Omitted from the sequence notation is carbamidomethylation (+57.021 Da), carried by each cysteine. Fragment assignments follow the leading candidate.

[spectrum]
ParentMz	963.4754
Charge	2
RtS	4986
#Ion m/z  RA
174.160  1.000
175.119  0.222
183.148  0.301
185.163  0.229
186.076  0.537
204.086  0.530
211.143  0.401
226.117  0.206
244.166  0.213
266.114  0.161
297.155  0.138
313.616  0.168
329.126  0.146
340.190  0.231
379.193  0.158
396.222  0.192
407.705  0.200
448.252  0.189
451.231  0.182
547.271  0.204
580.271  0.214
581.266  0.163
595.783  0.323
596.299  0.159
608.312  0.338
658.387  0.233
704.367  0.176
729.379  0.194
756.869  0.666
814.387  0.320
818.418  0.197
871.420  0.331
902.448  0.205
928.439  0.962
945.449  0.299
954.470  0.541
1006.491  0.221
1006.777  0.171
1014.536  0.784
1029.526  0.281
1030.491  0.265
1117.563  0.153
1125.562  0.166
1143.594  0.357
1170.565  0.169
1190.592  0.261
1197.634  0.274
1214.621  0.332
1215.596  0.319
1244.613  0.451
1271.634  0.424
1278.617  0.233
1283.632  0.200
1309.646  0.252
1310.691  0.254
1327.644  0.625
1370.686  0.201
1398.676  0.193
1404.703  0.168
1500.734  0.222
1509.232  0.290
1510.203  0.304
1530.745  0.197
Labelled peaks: 1014.536 -> y9, 756.869 -> y13-H2O 2+, 954.470 -> prec-H2O 2+, 1271.634 -> y11, 1143.594 -> y10, 658.387 -> y6, 175.119 -> y1, 1370.686 -> y12, 1530.745 -> y13, 818.418 -> y7, 396.222 -> b4, 1125.562 -> y10-H2O, 266.114 -> b3-NH3, 379.193 -> b4-NH3
Best candidate: QGPLCVQEPVCPVSSLR
Certainty: 99%
Modifications: only the fixed ones | Elemental formula: C81H136N24O26S2 | Calculated mass: 1924.9499 Da | Precursor error: -7.1 ppm | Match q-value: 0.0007 | Measured neutral mass: 1924.936 Da | Order taken from the database: Q1-L4, P9-V10, P12-L16

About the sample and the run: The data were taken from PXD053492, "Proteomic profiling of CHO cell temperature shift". The biological source of the sample is Cricetulus griseus. Sample conditions: strain: CHO-K1 (monoclonal antibody producing); material: cells; medium: SFM-II; treatment: 37 °C (no shift). Digestion was done with trypsin. Acquired on Orbitrap Eclipse with HCD.